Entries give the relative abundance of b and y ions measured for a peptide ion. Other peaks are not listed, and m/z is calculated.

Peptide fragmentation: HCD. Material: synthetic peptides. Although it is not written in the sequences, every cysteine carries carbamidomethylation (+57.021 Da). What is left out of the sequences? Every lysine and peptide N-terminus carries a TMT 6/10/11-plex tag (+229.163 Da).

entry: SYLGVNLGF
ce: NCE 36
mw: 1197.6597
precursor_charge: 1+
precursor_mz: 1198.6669
mzs: [317.202, 480.266, 593.350, 650.371, 749.440, 863.482, 976.567, 1033.588]
intensities: [390, 649, 460, 999, 300, 430, 50, 20]
ann: ["b1", "b2", "b3", "b4", "b5", "b6", "b7", "b8"]

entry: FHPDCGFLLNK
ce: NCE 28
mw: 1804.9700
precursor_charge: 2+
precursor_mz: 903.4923
mzs: [376.276, 377.239, 490.319, 514.298, 603.403, 611.350, 646.847, 715.377, 716.487, 726.377, 886.408, 920.577, 1080.607, 1195.634, 1203.582, 1292.687, 1316.666, 1429.746]
intensities: [440, 390, 230, 999, 130, 40, 120, 310, 90, 340, 50, 70, 230, 50, 60, 509, 50, 100]
ann: ["y1", "b1", "y2", "b2", "y3", "b3", "y9++", "y10++", "y4", "b4", "b5", "y6", "y7", "y8", "b8", "y9", "b9", "y10"]

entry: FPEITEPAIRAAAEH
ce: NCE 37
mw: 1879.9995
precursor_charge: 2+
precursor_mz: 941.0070
mzs: [156.077, 285.119, 356.156, 377.239, 474.291, 498.231, 603.334, 654.332, 692.395, 716.418, 817.466, 935.506, 946.508, 1064.548, 1114.598, 1165.596, 1278.680, 1407.723, 1504.775]
intensities: [320, 40, 40, 999, 30, 30, 220, 30, 30, 80, 60, 360, 150, 40, 30, 100, 70, 30, 320]
ann: ["y1", "y2", "y3", "b1", "b2", "y5", "b3", "y6", "b10++", "b4", "b5", "y9", "b6", "y10", "b8", "y11", "y12", "y13", "y14"]

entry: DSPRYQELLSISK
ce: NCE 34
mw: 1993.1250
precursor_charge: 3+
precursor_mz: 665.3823
mzs: [343.195, 345.197, 376.276, 424.727, 432.229, 463.308, 488.756, 553.277, 576.392, 609.819, 655.382, 663.424, 666.361, 709.878, 766.420, 776.508, 781.959, 809.936, 825.475, 889.592, 1218.632]
intensities: [180, 450, 270, 40, 100, 789, 90, 609, 400, 519, 190, 999, 639, 440, 140, 340, 140, 120, 729, 190, 60]
ann: ["b4++", "b1", "y1", "b5++", "b2", "y2", "b6++", "b7++", "y3", "b8++", "y9++", "y4", "b9++", "b10++", "b11++", "y5", "y11++", "b12++", "y12++", "y6", "b8"]

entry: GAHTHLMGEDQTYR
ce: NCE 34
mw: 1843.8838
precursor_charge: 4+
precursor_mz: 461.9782
mzs: [175.119, 220.119, 245.136, 287.192, 298.671, 326.511, 338.182, 345.518, 367.201, 423.743, 426.875, 439.230, 489.263, 495.288, 517.774, 567.289, 582.295, 596.335, 639.809, 682.315, 703.838, 733.394, 868.380]
intensities: [330, 20, 20, 20, 40, 20, 430, 30, 999, 719, 30, 529, 210, 170, 320, 130, 230, 220, 200, 100, 20, 70, 40]
ann: ["y1", "y3++", "b5+++", "b1", "b4++", "b7+++", "y2", "b8+++", "b5++", "b6++", "b10+++", "y3", "b7++", "b3", "b8++", "y4", "b9++", "b4", "b10++", "y5", "b11++", "b5", "y7"]

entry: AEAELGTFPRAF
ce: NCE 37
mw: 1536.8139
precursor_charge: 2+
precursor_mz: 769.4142
mzs: [166.086, 301.207, 393.224, 430.250, 490.277, 501.287, 630.330, 637.346, 651.356, 686.875, 738.393, 743.414, 795.415, 800.435, 901.483, 908.499, 1037.542, 1048.551, 1108.579, 1145.604, 1237.621]
intensities: [60, 470, 40, 689, 390, 370, 999, 280, 360, 80, 90, 380, 230, 460, 519, 370, 120, 210, 310, 40, 220]
ann: ["y1", "b1", "y3", "b2", "y4", "b3", "b4", "y5", "b10++", "b11++", "y6", "b5", "y7", "b6", "b7", "y8", "y9", "b8", "y10", "b9", "y11"]

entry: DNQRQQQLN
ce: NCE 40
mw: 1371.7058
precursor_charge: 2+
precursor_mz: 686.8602
mzs: [133.061, 246.145, 345.197, 372.204, 436.233, 459.240, 500.262, 564.291, 587.299, 620.833, 743.400, 914.480, 1028.523]
intensities: [190, 110, 509, 240, 90, 170, 340, 999, 230, 310, 80, 60, 270]
ann: ["y1", "y2", "b1", "b4++", "b5++", "b2", "b6++", "b7++", "b3", "b8++", "b4", "y7", "y8"]

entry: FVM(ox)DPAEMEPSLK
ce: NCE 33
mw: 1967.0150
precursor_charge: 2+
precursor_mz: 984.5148
mzs: [376.276, 377.239, 476.307, 489.360, 576.392, 615.834, 623.342, 673.445, 738.369, 802.487, 906.459, 933.528, 1035.502, 1062.570, 1133.607, 1166.542, 1230.660, 1295.585, 1345.687, 1492.723]
intensities: [585, 575, 414, 172, 40, 10, 71, 999, 515, 111, 30, 111, 50, 50, 20, 30, 484, 61, 40, 10]
ann: ["y1", "b1", "b2", "y2", "y3", "y9++", "b3", "y4", "b4", "y5", "b6", "y6", "b7", "y7", "y8", "b8", "y9", "b9", "y10", "y11"]

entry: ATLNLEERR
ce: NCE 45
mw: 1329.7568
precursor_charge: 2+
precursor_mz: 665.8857
mzs: [175.119, 301.207, 331.220, 402.255, 460.263, 515.339, 629.382, 742.466, 871.509, 1000.551]
intensities: [999, 230, 60, 280, 50, 190, 480, 130, 120, 90]
ann: ["y1", "b1", "y2", "b2", "y3", "b3", "b4", "b5", "b6", "b7"]